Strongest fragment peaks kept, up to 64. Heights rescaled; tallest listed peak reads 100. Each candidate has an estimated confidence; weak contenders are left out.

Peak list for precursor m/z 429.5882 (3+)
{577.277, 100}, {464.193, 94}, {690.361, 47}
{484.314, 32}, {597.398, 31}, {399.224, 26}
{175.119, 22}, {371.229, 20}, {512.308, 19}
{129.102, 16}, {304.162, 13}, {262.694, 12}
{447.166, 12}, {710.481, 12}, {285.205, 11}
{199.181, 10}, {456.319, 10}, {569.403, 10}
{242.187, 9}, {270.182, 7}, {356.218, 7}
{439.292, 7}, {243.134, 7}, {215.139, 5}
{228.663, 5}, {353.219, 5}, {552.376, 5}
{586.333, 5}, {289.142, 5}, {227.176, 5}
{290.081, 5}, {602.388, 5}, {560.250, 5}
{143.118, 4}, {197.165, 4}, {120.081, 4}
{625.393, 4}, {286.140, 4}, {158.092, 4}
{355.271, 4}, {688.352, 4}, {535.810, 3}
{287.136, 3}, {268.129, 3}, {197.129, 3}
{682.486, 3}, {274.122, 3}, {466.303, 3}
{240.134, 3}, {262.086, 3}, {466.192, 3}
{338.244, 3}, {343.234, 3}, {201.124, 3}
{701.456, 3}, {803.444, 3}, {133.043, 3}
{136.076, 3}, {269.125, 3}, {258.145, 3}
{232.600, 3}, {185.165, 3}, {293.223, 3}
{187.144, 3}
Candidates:
* IKEIILLC[+57.0215]ER [confident]
Modifications: carbamidomethylation on C8 | Bonds covered: 8 of 9
Interpreted peaks:
| m/z | ion |
|---|---|
| 577.277 | y4 |
| 464.193 | y3 |
| 690.361 | y5 |
| 484.314 | b4 |
| 597.398 | b5 |
| 175.119 | y1 |
| 371.229 | b3 |
| 304.162 | y2 |
| 447.166 | y3-NH3 |
| 710.481 | b6 |
| 199.181 | internal II-CO |
| 456.319 | a4 |
| 569.403 | a5 |
| 242.187 | b2 |
| 356.218 | internal EII |
| 243.134 | internal EI |
| 215.139 | internal EI-CO |
| 353.219 | b3-H2O |
| 289.142 | y4++ |
| 227.176 | internal II |
| 290.081 | internal C[+57.0215]E |
| 560.250 | y4-NH3 |
| 158.092 | y1-NH3 |
| 287.136 | y2-NH3 |
| 682.486 | a6 |
| 274.122 | internal LC[+57.0215] |
| 466.303 | b4-H2O |
| 240.134 | internal KE-H2O |
| 262.086 | internal C[+57.0215]E-CO |
| 343.234 | a3 |
| 803.444 | y6 |
| 133.043 | immonium C(cam) |
| 258.145 | internal KE |
| 232.600 | y3++ |

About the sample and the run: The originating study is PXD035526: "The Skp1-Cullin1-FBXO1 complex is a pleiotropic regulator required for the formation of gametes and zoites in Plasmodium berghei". Source organism: Plasmodium berghei anka. Experimental condition: strain: ANKA; extract: anti-HA co-immunoprecipitation.